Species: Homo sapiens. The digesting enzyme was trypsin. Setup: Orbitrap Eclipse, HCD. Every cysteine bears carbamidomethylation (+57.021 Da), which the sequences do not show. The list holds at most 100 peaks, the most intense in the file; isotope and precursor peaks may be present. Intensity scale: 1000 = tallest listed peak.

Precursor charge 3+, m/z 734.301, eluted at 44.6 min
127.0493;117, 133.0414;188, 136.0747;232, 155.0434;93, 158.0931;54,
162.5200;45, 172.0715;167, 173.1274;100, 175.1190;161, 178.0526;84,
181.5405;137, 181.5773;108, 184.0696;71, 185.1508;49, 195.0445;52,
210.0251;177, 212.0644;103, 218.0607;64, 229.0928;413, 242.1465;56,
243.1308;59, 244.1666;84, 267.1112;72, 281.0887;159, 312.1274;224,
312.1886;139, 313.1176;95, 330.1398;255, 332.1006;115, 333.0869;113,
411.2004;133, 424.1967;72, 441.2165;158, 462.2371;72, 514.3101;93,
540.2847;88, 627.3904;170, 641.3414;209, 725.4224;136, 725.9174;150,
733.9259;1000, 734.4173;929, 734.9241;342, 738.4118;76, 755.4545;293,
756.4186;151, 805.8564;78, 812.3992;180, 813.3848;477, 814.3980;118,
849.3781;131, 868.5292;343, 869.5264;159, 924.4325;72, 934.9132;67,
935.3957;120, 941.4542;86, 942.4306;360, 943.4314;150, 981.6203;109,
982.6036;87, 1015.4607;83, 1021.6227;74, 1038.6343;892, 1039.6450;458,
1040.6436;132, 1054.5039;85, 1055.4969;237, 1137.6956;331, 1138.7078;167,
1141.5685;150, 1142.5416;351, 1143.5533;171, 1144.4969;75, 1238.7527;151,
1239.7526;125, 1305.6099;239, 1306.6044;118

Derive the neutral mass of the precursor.
A neutral mass of 2199.881 Da follows from (m/z − 1.00728) × 3.

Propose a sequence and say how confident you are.
GNCGDSSSMYSLEGN[Deamidated]TVEHR
ID confidence: highly likely, 95%
Close rivals: none close

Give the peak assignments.
175.1190 (y(1)), 441.2165 (y(3)), 540.2847 (y(4)), 641.3414 (y(5)), 813.3848 (y(7)), 942.4306 (y(8)), 1055.4969 (y(9)), 1142.5416 (y(10)), 1305.6099 (y(11)), 805.8564 (y(14)(2+)), 849.3781 (y(15)(2+)), 935.3957 (y(17)(2+)), 172.0715 (b(2)), 332.1006 (b(3)), 158.0931 (y(1)-17), 424.1967 (y(3)-17), 924.4325 (y(8)-18), 155.0434 (b(2)-17), 333.0869 (int CGD), 133.0414 (imm(C(cam))), 136.0747 (imm(Y)), 943.4314 (y(8) iso1), 1143.5533 (y(10) iso1), 1306.6044 (y(11) iso1)

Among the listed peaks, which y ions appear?
y1, y3, y4, y5, y7, y8, y9, y10, y11, y14, y15 and y17.

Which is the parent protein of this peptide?
Mucin-5AC (MUC5AC, P98088), residues 5559 to 5578.

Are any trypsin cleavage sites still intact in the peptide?
None present.